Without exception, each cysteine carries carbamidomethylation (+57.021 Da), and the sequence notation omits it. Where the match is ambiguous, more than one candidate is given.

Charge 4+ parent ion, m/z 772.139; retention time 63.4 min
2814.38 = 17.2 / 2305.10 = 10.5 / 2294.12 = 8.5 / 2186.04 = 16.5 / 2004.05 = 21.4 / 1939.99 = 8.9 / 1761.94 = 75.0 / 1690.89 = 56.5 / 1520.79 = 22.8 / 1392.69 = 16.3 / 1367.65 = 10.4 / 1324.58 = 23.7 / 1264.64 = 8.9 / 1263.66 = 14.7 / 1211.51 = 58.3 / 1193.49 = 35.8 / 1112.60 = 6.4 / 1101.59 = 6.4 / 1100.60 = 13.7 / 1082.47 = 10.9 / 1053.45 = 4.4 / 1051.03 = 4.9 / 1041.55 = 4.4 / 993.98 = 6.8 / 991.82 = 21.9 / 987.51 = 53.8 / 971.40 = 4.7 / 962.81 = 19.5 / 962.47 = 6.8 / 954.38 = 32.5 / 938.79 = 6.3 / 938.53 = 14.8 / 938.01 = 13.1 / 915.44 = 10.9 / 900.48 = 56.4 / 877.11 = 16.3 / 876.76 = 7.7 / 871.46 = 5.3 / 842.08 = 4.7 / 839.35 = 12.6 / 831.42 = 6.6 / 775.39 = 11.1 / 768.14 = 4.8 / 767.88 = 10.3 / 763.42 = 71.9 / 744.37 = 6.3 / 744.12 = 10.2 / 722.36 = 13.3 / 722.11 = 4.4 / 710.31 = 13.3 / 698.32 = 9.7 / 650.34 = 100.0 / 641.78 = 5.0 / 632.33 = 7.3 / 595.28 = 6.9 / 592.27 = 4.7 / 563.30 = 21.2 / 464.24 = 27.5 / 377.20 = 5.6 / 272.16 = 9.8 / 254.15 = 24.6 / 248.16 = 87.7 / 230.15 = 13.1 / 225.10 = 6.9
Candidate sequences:
  LSAADHDEDKEIAGLKEYLSHLSVSETK, 99%
Modifications: none
Molecular formula: C133H213N35O49
Theoretical neutral mass: 3084.5251 Da
Matched intensity: 85%
Bond coverage: 23 of 27
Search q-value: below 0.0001
Protein: Uncharacterized protein (SMACR_12071, A0A8S8ZY69)
Protein positions: 1183-1210
Species: Sordaria macrospora
Order not shown by the fragments: L1-S2, A4-D5, G14-L15, T27-K28
Matched peaks: {"225.10": "int. SH", "230.15": "y2-H2O", "248.16": "y2", "254.15": "b3-H2O", "272.16": "b3", "377.20": "y3", "464.24": "y4", "563.30": "y5", "595.28": "b6", "632.33": "y11²⁺", "650.34": "y6", "698.32": "b13²⁺", "710.31": "b7", "722.11": "y26⁴⁺", "763.42": "y7", "767.88": "precursor-NH3⁴⁺", "768.14": "precursor-NH3⁴⁺ M+1", "839.35": "b8", "876.76": "y23³⁺", "877.11": "y23³⁺ M+1", "900.48": "y8", "938.01": "y17²⁺", "938.79": "y25³⁺", "954.38": "b9", "962.47": "y26³⁺", "962.81": "y26³⁺ M+1", "987.51": "y9", "1082.47": "b10", "1100.60": "y10", "1193.49": "b11-H2O", "1211.51": "b11", "1263.66": "y11", "1324.58": "b12", "1392.69": "y12", "1520.79": "y13", "1690.89": "y15", "1761.94": "y16", "2004.05": "y18", "2186.04": "b20", "2305.10": "b21-H2O", "2814.38": "y25"}

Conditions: The origin of the sample is Sordaria macrospora. Recorded for this sample: strain: R19027 (wild type); genotype: wild type; genome: PRJNA391581; material: mycelium; time: 7 days; medium: BMM liquid medium; method: trypsin digestion, pH 8. Enzymatic digestion was performed using trypsin.